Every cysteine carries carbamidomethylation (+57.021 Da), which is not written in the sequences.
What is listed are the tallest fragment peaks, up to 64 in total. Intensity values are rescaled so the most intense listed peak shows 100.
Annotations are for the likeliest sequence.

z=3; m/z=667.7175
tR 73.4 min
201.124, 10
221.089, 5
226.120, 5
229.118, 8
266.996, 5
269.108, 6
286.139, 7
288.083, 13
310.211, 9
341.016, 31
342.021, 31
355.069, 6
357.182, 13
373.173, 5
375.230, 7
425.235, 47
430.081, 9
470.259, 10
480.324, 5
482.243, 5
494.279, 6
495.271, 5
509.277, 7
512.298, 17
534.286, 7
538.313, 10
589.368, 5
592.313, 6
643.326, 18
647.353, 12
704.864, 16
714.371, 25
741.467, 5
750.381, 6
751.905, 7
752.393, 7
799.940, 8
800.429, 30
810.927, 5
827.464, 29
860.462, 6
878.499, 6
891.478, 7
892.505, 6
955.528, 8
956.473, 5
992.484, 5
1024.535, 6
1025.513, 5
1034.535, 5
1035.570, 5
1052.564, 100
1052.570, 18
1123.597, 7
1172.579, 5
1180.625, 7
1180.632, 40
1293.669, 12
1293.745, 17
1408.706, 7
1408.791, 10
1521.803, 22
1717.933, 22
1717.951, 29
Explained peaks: 1052.564 [y9] | 425.235 [internal PVLD] | 827.464 [y7] | 714.371 [y6] | 1717.933 [y16] | 1521.803 [y14] | 643.326 [y5] | 512.298 [y4] | 704.864 [y13++] | 647.353 [y12++] | 310.211 [internal IPV] | 955.528 [y8] | 1123.597 [y10] | 1180.625 [y11] | 375.230 [y3] | 286.139 [internal DIG] | 494.279 [y4-H2O] | 480.324 [b5] | 226.120 [internal GAP] | 495.271 [y4-NH3]
Hits:
1) LGIPVLDIGAPQLAMHSIR | 99%
Modifications: none | Formula: C90H153N25O24S | Calculated monoisotopic mass: 2000.1241 Da | Precursor error: +3.3 ppm | Bond coverage: 13 of 18

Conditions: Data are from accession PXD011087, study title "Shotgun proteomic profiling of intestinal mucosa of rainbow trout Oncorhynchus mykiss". Species sampled: Oncorhynchus mykiss. Digestion was done with trypsin. Spectra were acquired on TripleTOF 5600.